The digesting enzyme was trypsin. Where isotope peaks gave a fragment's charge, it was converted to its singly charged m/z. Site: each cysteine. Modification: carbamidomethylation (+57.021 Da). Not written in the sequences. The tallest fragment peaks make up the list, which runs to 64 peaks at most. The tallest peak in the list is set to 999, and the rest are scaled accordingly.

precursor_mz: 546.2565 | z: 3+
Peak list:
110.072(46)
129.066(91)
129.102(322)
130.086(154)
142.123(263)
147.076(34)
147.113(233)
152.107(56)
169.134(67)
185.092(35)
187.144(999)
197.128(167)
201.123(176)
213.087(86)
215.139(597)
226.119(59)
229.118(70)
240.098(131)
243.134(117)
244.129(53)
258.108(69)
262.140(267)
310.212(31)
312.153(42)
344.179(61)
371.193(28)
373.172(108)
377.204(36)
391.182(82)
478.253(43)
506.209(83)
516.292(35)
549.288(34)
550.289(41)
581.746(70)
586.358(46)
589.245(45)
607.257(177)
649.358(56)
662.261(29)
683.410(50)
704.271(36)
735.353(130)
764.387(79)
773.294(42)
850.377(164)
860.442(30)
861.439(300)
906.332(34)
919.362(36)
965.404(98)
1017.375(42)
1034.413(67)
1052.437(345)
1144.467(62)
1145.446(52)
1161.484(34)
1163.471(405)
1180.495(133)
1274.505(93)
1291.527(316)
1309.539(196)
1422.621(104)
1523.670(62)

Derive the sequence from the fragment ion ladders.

Precursor at m/z 546.2565 and 3+, hence neutral mass 1635.748 Da.

The y series is read from the C-terminus and starts from water plus a proton (19.018):
y1 147.113: +128.095 = K
y2 262.140: +115.027 = D
y3 391.182: +129.042 = E
y4 506.209: +115.027 = D
y5 607.257: +101.048 = T
y6 735.353: +128.096 = K
y7 850.377: +115.024 = D
y8 965.404: +115.027 = D
y9 1052.437: +87.033 = S
y10 1180.495: +128.058 = Q
y11 1309.539: +129.044 = E
y12 1422.621: +113.082 = L/I
y13 1523.670: +101.049 = T
From the last y ion up to MH+: 113.08 = L/I

The matched peptide reads ITLEQSDDKTDEDK and has a calculated mass of 1635.748 Da. The ladders do not distinguish L from I.

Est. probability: 0.99
Ions assigned: {"y1": 147.113, "y2": 262.140, "y3": 391.182, "y4": 506.209, "y5": 607.257, "y6": 735.353, "y7": 850.377, "y8": 965.404, "y9": 1052.437, "y10": 1180.495, "y11": 1309.539, "y12": 1422.621, "y13": 1523.670, "b2": 215.139, "y1-18": 129.102, "y1-17": 130.086, "y2-18": 244.129, "y3-18": 373.172, "y5-18": 589.245, "y10-17": 1163.471, "y10-18^2+": 581.746, "y11-18": 1291.527, "b2-18": 197.128, "b3-18": 310.212, "a2": 187.144, "int(EQ-18)": 240.098, "int(LE)": 243.134, "int(EQ)": 258.108, "int(TLE)": 344.179, "int(LEQ)": 371.193}